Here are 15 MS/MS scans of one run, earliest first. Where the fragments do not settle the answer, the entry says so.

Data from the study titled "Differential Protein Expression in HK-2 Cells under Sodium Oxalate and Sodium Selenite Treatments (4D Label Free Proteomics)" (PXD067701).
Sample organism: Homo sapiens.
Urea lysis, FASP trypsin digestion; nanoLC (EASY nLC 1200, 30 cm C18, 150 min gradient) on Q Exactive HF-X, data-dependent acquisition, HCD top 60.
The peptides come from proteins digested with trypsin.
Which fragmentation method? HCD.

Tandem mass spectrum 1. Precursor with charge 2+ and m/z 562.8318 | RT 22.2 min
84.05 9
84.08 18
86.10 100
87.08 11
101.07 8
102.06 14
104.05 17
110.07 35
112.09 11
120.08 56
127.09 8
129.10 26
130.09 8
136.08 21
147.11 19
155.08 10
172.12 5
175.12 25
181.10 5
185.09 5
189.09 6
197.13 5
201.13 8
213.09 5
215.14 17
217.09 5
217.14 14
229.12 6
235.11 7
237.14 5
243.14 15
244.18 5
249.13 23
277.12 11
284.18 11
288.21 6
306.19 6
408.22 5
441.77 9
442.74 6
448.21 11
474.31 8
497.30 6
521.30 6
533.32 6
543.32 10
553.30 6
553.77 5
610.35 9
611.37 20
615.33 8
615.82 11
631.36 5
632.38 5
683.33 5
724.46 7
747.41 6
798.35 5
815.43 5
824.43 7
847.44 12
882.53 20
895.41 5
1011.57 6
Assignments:
* 175.12 = y1
* 288.21 = y2
* 474.31 = y4
* 611.37 = y5
* 306.19 = y5 2+
* 724.46 = y6
* 882.53 = y8
* 441.77 = y8 2+
* 1011.57 = y9
* 243.14 = b2
* 215.14 = a2
* 84.05 = imm E-H2O
* 86.10 = imm L/I
* 102.06 = imm E
* 110.07 = imm H
* 112.09 = imm R-NH3
Peptide: IESAIHSVLR
Confidence: 0.99
Mods: none | Molecular formula: C49H85N15O15 | Precursor mass error: +12.5 ppm | Bond coverage: 7 of 9 | Protein: Isoform 4 of Inhibitor of nuclear factor kappa-B kinase-interacting protein (IKBIP, Q70UQ0-4)

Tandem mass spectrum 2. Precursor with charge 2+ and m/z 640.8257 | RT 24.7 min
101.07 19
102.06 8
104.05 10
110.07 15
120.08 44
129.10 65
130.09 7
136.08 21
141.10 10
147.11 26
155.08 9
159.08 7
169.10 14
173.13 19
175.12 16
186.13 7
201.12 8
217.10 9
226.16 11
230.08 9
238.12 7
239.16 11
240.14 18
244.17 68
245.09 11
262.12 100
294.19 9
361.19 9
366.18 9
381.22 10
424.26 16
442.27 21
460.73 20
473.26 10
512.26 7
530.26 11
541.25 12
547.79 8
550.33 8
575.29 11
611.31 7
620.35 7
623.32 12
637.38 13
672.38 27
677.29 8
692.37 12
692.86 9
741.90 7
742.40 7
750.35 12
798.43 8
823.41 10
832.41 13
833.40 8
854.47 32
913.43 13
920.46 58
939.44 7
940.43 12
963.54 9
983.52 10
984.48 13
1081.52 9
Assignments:
* 147.11 = y1
* 244.17 = y2
* 823.41 = y8
* 920.46 = y9
* 460.73 = y9 2+
* 262.12 = b2
* 361.19 = b3
* 129.10 = y1-H2O
* 130.09 = y1-NH3
* 245.09 = b2-NH3
* 120.08 = imm F
* 136.08 = imm Y
Peptide: FNVPGSGNTYPK
Confidence: 0.80

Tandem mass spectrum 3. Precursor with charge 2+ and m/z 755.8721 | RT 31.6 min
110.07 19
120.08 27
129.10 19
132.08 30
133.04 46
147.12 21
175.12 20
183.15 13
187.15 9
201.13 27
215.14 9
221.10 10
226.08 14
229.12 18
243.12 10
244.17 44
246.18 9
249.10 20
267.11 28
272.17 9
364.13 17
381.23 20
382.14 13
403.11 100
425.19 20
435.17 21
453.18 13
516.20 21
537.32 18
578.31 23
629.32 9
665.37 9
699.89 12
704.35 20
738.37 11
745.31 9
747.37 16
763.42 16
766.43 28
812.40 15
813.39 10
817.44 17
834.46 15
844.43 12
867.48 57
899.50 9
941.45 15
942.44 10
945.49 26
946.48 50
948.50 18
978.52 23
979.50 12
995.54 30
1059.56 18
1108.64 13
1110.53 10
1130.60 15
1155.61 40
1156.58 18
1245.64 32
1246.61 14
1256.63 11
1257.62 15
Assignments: none made
Peptide: unknown

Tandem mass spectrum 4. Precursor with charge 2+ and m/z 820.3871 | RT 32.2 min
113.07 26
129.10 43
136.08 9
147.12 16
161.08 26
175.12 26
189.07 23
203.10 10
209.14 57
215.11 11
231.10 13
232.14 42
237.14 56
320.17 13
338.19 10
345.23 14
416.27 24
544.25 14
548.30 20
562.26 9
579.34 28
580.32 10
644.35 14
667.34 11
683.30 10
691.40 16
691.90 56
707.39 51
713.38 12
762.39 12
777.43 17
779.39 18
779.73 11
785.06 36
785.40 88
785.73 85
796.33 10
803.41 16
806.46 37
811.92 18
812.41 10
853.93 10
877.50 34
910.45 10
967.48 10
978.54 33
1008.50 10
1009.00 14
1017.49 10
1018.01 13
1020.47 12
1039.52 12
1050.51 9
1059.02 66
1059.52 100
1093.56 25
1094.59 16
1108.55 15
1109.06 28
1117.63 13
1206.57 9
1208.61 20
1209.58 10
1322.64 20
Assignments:
* 175.12 = y1
* 232.14 = y2
* 345.23 = y3
* 416.27 = y4
* 579.34 = y5
* 707.39 = y6
* 806.46 = y7
* 877.50 = y8
* 978.54 = y9
* 1093.56 = y10
* 1208.61 = y11
* 1322.64 = y12
* 189.07 = b2
* 161.08 = a2
* 136.08 = imm Y
Peptide: GMENDDTAVQYAIGR
Confidence: 0.99
Mods: none | Molecular formula: C67H106N20O26S | Precursor mass error: +17.6 ppm | Bond coverage: 13 of 14 | Protein: Cleavage stimulation factor subunit 1 (CSTF1, Q05048)

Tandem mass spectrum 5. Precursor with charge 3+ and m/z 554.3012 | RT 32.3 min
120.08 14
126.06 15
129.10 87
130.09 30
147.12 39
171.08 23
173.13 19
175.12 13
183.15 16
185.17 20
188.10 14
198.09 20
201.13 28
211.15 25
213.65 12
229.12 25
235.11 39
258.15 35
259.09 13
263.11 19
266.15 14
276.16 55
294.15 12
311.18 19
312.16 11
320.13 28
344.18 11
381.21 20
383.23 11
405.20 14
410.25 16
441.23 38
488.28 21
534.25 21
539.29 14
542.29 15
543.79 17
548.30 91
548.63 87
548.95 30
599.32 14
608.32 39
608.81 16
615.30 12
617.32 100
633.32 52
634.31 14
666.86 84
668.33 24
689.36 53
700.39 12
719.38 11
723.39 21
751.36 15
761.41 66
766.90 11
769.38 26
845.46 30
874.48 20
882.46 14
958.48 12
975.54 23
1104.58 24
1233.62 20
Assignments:
* 147.12 = y1
* 276.16 = y2
* 761.41 = y6
* 381.21 = y6 2+
* 874.48 = y7
* 666.86 = y11 2+
* 723.39 = y12 2+
* 766.90 = y13 2+
* 129.10 = y1-H2O
* 130.09 = y1-NH3
* 258.15 = y2-H2O
* 198.09 = b2-H2O
* 311.18 = b3-H2O
* 312.16 = b3-NH3
* 769.38 = b7-H2O
* 882.46 = b8-H2O
* 188.10 = a2
* 548.30 = precursor-H2O 3+
* 548.63 = precursor-NH3 3+
Peptide: QSISELELEDKLEK
Confidence: 0.99
Mods: none | Molecular formula: C71H121N17O28 | Precursor mass error: +15.1 ppm | Bond coverage: 7 of 13 | Protein: DNA polymerase epsilon subunit 2 (POLE2, P56282)

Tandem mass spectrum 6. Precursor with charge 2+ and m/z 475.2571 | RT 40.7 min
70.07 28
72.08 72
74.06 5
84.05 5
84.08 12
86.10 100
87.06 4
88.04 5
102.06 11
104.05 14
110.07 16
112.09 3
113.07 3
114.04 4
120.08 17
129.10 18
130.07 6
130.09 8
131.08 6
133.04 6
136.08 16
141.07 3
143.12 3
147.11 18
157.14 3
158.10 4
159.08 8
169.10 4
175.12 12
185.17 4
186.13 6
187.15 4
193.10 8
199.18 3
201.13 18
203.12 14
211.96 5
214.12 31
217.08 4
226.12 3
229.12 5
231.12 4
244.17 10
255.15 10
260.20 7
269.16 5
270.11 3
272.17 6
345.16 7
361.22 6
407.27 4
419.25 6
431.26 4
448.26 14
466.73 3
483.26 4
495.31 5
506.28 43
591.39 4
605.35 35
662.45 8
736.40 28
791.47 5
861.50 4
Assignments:
* 175.12 = y1
* 272.17 = y2
* 419.25 = y3
* 506.28 = y4
* 605.35 = y5
* 736.40 = y6
* 214.12 = b3
* 345.16 = b4
* 158.10 = y1-NH3
* 255.15 = y2-NH3
* 87.06 = a2
* 186.13 = a3
* 203.12 = VM-CO internal
* 231.12 = VM internal
* 70.07 = imm P
* 72.08 = imm V
* 104.05 = imm M
* 112.09 = imm R-NH3
* 120.08 = imm F
Peptide: GGVMVSFPR
Confidence: 0.99
Mods: none | Molecular formula: C42H68N12O11S | Precursor mass error: +15.3 ppm | Bond coverage: 6 of 8 | Protein: Vigilin (HDLBP, Q00341)

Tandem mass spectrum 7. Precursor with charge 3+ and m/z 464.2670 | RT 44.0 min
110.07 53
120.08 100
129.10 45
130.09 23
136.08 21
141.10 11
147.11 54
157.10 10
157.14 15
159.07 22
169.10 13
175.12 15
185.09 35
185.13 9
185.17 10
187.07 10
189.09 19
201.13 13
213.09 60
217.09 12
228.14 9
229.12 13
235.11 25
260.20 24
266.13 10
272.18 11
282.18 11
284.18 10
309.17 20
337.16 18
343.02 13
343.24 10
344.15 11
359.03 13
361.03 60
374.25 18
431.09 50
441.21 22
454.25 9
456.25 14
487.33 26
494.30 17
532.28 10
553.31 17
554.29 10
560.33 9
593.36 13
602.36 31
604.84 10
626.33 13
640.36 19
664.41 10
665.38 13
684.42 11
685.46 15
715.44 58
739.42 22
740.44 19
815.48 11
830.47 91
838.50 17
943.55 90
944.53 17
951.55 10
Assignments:
* 147.11 = y1
* 284.18 = y2
* 626.33 = y5
* 739.42 = y6
* 838.50 = y7
* 560.33 = y10 2+
* 157.10 = b2
* 553.31 = b6
* 130.09 = y1-NH3
* 129.10 = a2
* 110.07 = imm H
Peptide: VGDPALVLNDIHK
Confidence: 0.95
Mods: none | Molecular formula: C62H103N17O19 | Precursor mass error: +12.6 ppm | Bond coverage: 7 of 12 | Protein: Dystroglycan 1 (DAG1, Q14118)

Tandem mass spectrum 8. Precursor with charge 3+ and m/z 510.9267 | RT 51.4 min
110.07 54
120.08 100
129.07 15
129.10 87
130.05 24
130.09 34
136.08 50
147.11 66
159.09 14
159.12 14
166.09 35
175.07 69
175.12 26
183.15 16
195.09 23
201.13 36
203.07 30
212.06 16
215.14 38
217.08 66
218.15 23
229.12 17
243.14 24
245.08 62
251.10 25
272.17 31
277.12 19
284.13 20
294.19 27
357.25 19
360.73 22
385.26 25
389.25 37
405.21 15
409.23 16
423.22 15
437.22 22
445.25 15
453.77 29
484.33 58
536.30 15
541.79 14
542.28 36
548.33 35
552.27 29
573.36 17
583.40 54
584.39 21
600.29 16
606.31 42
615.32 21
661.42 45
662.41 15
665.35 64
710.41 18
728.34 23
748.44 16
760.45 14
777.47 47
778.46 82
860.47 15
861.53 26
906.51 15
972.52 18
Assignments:
* 147.11 = y1
* 218.15 = y2
* 573.36 = y5
* 710.41 = y6
* 972.52 = y8
* 615.32 = y10 2+
* 203.07 = b2
* 129.10 = y1-H2O
* 130.09 = y1-NH3
* 201.13 = y2-NH3
* 541.79 = y9-H2O 2+
* 542.28 = y9-NH3 2+
* 606.31 = y10-H2O 2+
* 284.13 = b3-H2O
* 175.07 = a2
* 110.07 = imm H
* 120.08 = imm F
Peptide: DSVEQDFHLEIAK
Confidence: 0.99
Mods: none | Molecular formula: C67H103N17O24 | Precursor mass error: +14.4 ppm | Bond coverage: 7 of 12 | Protein: Twinfilin-2 (TWF2, Q6IBS0)

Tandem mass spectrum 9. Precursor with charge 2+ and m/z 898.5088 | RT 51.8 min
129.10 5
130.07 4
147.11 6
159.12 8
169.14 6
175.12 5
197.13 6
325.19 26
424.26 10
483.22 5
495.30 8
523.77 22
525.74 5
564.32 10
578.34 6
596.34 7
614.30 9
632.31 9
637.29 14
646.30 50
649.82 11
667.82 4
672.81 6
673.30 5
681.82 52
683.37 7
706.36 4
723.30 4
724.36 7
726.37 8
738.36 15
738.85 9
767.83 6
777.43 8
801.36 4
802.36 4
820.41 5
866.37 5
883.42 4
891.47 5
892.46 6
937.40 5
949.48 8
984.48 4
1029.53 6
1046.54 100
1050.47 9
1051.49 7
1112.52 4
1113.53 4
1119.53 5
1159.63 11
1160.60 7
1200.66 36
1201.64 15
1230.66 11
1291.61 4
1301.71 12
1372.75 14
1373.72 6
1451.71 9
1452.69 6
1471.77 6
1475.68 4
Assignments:
* 147.11 = y1
* 820.41 = y8
* 1200.66 = y12
* 1301.71 = y13
* 1372.75 = y14
* 197.13 = b2
* 325.19 = b3
* 424.26 = b4
* 495.30 = b5
* 596.34 = b6
* 129.10 = y1-H2O
* 578.34 = b6-H2O
* 169.14 = a2
Peptide: PVQVATPIVASSEAVAEK
Confidence: 0.90
Mods: none | Molecular formula: C79H134N20O27 | Precursor mass error: +16.9 ppm | Bond coverage: 7 of 17 | Protein: Rab11 family-interacting protein 5 (RAB11FIP5, Q9BXF6)

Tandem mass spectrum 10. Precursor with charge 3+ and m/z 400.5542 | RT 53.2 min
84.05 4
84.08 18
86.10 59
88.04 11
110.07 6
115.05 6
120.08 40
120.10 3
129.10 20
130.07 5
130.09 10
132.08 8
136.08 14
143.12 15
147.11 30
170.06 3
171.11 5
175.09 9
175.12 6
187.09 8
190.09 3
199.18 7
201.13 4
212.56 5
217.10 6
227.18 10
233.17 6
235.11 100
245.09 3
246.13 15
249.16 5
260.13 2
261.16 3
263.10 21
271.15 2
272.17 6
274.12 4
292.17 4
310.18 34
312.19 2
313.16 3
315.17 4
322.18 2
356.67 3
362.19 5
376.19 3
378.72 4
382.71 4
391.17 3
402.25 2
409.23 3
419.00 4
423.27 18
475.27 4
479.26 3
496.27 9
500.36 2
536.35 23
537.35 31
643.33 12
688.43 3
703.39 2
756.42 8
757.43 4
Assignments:
* 175.12 = y1
* 272.17 = y2
* 409.23 = y3
* 496.27 = y4
* 643.33 = y5
* 756.42 = y6
* 378.72 = y6 2+
* 274.12 = b2
* 313.16 = y5-H2O 2+
* 246.13 = a2
* 86.10 = imm L/I
* 110.07 = imm H
* 120.08 = imm F
Peptide: SWGILFSHPR
Confidence: 0.90
Mods: none | Molecular formula: C57H82N16O13 | Precursor mass error: +13.4 ppm | Bond coverage: 7 of 9 | Protein: Peroxiredoxin-6 (PRDX6, P30041)

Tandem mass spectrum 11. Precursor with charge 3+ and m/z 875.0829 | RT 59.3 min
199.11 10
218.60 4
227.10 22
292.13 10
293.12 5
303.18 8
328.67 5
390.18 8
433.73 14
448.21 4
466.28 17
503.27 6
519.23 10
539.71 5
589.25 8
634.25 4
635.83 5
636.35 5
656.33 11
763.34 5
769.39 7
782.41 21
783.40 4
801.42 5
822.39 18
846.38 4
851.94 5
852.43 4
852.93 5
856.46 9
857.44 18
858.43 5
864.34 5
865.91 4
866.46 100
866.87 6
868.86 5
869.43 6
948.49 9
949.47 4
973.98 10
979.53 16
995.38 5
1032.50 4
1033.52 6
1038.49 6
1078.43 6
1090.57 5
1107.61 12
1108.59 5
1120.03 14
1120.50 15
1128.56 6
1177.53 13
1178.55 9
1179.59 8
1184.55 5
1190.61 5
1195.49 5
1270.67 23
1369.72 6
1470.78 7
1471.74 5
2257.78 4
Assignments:
* 303.18 = y2
* 656.33 = y5
* 328.67 = y5 2+
* 769.39 = y6
* 866.46 = y7
* 433.73 = y7 2+
* 979.53 = y8
* 1107.61 = y9
* 1270.67 = y10
* 635.83 = y10 2+
* 1369.72 = y11
* 1470.78 = y12
* 801.42 = y13 2+
* 851.94 = y14 2+
* 973.98 = y16 2+
* 1038.49 = y17 2+
* 1120.03 = y18 2+
* 1184.55 = y19 2+
* 822.39 = y20 3+
* 1090.57 = y9-NH3
Peptide: SAPEYEDETMTVYQIPIHSEQR
Confidence: 0.99
Mods: none | Molecular formula: C113H171N29O41S | Precursor mass error: +13.7 ppm | Bond coverage: 16 of 21 | Protein: Zinc phosphodiesterase ELAC protein 2 (ELAC2, Q9BQ52)

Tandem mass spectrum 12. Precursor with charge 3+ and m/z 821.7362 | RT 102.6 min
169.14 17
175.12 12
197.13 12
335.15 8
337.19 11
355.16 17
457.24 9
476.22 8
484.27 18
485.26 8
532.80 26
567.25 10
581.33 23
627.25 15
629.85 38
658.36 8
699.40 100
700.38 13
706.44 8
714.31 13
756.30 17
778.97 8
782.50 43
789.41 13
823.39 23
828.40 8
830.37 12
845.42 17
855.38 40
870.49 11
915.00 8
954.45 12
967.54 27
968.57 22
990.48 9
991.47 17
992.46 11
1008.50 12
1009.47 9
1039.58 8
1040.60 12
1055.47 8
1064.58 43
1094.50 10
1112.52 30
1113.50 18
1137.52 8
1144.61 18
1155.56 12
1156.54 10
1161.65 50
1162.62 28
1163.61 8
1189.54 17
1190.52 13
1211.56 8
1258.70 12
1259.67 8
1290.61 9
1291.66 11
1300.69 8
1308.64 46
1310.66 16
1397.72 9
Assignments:
* 175.12 = y1
* 335.15 = y2
* 627.25 = y4
* 756.30 = y5
* 855.38 = y6
* 954.45 = y7
* 1055.47 = y8
* 1112.52 = y9
* 1211.56 = y10
* 1308.64 = y11
* 845.42 = b7
* 1008.50 = b8
* 1155.56 = b9
* 1094.50 = y9-H2O
* 1290.61 = y11-H2O
* 828.40 = b7-NH3
* 990.48 = b8-H2O
* 991.47 = b8-NH3
* 1137.52 = b9-H2O
Peptide: QPYITQNYFPVGTVVEYEC[Carbamidomethyl]R
Confidence: 0.99
Mods: carbamidomethylation on C19 | Molecular formula: C112H163N27O34S | Precursor mass error: +11.8 ppm | Bond coverage: 12 of 19 | Protein: Complement decay-accelerating factor (CD55, P08174)

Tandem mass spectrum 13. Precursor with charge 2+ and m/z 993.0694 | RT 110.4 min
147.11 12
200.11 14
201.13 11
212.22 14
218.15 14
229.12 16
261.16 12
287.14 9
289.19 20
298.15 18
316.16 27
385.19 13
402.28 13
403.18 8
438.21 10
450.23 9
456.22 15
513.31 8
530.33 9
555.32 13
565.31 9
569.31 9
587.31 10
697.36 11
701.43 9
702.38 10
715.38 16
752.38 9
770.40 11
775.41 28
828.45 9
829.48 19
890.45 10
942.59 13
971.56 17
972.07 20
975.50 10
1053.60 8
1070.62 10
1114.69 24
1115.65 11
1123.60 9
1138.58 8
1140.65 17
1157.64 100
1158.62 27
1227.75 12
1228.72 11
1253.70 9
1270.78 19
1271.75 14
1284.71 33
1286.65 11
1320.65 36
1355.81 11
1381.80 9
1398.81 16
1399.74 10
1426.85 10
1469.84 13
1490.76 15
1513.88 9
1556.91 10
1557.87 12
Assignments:
* 147.11 = y1
* 218.15 = y2
* 289.19 = y3
* 402.28 = y4
* 530.33 = y5
* 701.43 = y6
* 829.48 = y7
* 942.59 = y8
* 1070.62 = y9
* 1270.78 = y11
* 1398.81 = y12
* 1469.84 = y13
* 1556.91 = y14
* 229.12 = b2
* 316.16 = b3
* 587.31 = b6
* 715.38 = b7
* 828.45 = b8
* 1284.71 = b12
* 513.31 = y5-NH3
* 1053.60 = y9-NH3
* 1140.65 = y10-NH3
* 1253.70 = y11-NH3
* 1381.80 = y12-NH3
* 298.15 = b3-H2O
* 569.31 = b6-H2O
* 697.36 = b7-H2O
* 201.13 = a2
* 287.14 = SAQ internal
* 403.18 = DSLS internal
Peptide: IDSLSAQLSQLQK[Carbamyl]QLAAK
Confidence: 0.90
Mods: carbamylation on K13 | Molecular formula: C85H149N25O29 | Precursor mass error: +14.6 ppm | Bond coverage: 16 of 17 | Protein: Prelamin-A/C (LMNA, P02545)

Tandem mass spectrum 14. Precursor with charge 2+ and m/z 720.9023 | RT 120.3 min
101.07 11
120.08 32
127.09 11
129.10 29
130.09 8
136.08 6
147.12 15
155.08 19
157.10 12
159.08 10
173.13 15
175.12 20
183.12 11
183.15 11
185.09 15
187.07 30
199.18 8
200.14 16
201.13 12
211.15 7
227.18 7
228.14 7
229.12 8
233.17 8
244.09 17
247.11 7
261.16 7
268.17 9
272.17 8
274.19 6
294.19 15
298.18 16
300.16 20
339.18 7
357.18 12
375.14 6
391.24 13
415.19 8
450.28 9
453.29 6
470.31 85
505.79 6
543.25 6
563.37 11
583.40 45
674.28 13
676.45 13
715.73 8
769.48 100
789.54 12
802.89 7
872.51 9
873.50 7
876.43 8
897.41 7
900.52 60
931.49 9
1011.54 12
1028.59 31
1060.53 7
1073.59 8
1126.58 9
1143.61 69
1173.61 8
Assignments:
* 147.12 = y1
* 931.49 = y7
* 1060.53 = y8
* 1173.61 = y9
* 155.08 = b2
* 268.17 = b3
* 129.10 = y1-H2O
* 130.09 = y1-NH3
* 127.09 = a2
* 101.07 = imm Q
Peptide: GPILELEQWIDK
Confidence: 0.65

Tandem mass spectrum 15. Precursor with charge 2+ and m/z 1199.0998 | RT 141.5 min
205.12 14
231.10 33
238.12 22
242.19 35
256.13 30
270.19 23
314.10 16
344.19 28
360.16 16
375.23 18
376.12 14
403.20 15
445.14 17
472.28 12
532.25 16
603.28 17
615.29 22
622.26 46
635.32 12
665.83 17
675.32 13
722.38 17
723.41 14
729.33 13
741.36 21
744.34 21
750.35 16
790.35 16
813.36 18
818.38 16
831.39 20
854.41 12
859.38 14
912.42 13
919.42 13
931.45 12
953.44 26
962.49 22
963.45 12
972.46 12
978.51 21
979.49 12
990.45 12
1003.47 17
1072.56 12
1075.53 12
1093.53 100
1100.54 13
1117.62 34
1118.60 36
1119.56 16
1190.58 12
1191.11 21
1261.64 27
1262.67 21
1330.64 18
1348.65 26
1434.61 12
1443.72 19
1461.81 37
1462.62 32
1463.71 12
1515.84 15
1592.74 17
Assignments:
* 205.12 = y2
* 375.23 = y4
* 231.10 = b2
* 344.19 = b3
* 472.28 = b4
* 978.51 = b8
* 1093.53 = b9
* 1190.58 = b10
* 1348.65 = b12
* 854.41 = b15 2+
* 1075.53 = b9-H2O
* 1330.64 = b12-H2O
* 665.83 = b12-H2O 2+
* 1443.72 = b13-H2O
* 953.44 = b17-H2O 2+
* 1003.47 = b18-NH3 2+
* 238.12 = PAS-H2O internal
* 256.13 = PAS internal
* 270.19 = VLG internal
* 360.16 = IMD internal
* 376.12 = MDE internal
* 615.29 = PASIMD internal
* 622.26 = PDFFD internal
Peptide: TELKPDFFDPASIMDESVLGVS
Confidence: 0.99
Mods: none | Molecular formula: C107H165N23O37S | Precursor mass error: +16.4 ppm | Bond coverage: 10 of 21 | Protein: Cohesin subunit SA-2 (STAG2, Q8N3U4)